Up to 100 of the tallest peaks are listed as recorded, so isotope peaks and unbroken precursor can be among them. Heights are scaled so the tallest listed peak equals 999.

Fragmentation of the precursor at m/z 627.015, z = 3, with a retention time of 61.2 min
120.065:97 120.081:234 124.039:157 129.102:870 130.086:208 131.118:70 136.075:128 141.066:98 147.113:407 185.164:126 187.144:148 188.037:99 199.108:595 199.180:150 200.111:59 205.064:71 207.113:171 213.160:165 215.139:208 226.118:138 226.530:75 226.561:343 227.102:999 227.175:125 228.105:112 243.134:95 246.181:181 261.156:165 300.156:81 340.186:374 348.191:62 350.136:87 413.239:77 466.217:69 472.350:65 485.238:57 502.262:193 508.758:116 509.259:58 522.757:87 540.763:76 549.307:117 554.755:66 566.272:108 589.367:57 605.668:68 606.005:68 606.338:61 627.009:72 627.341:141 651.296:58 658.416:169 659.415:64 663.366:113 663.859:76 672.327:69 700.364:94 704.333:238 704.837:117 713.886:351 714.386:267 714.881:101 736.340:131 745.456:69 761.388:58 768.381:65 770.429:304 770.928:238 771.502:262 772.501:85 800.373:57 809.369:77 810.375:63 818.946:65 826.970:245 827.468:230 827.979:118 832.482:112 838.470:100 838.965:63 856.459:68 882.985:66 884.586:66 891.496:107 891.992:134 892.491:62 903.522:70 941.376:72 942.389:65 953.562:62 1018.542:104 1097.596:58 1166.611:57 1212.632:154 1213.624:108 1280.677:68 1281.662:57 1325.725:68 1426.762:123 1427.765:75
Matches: {"PEILTIDQLRPTPGSNK": "secure"}
PTMs: none
Explained intensity: 54%
Bonds covered: 13 of 16
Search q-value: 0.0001
Protein match: Large ribosomal subunit protein uL15 (rplO, H9UD78)
Protein's organism: Fervidobacterium pennivorans
Precursor neutral mass: 1878.023 Da
Residues whose order the peaks leave open: Q8-L9, P11-T12, P13-G14
Peak annotations: 227.102 -> b(2), 129.102 -> y(1)-H2O, 199.108 -> a(2), 147.113 -> y(1), 340.186 -> b(3), 713.886 -> y(13)++, 770.429 -> y(14)++, 714.386 -> y(13)++ 13C, 826.970 -> y(15)++, 770.928 -> y(14)++ 13C, 827.468 -> y(15)++ 13C, 215.139 -> internal LT, 130.086 -> y(1)-NH3, 502.262 -> y(5), 261.156 -> y(2), 1212.632 -> y(11), 199.180 -> internal IL-CO, 187.144 -> internal LT-CO, 891.992 -> y(16)++ 13C, 227.175 -> internal IL, 1426.762 -> y(13), 549.307 -> y(10)++, 663.366 -> y(12)++, 228.105 -> b(2) 13C, 891.496 -> y(16)++, 243.134 -> internal EI, 700.364 -> y(7), 1427.765 -> y(13) 13C, 1325.725 -> y(12), 856.459 -> y(8), 882.985 -> y(16)-NH3++, 348.191 -> y(3), 892.491 -> y(16)++ 13C2, 200.111 -> a(2) 13C, 1097.596 -> y(10), 485.238 -> y(5)-NH3
Likely interfering peptide: GM[Oxidation]KEKEM[Oxidation]EIIADLIVK (3+, m/z 627.00): 205.064 -> b(2), 246.181 -> y(2), 472.350 -> y(4), 658.416 -> y(6), 771.502 -> y(7), 884.586 -> y(8)

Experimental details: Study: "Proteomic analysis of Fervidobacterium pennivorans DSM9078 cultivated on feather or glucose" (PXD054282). Sampled organism(s): Fervidobacterium pennivorans DSM 9078. Sample conditions: strain: DSM 9078; genome: CP003260. Proteolysis was carried out with trypsin. Acquired on Orbitrap Exploris 480.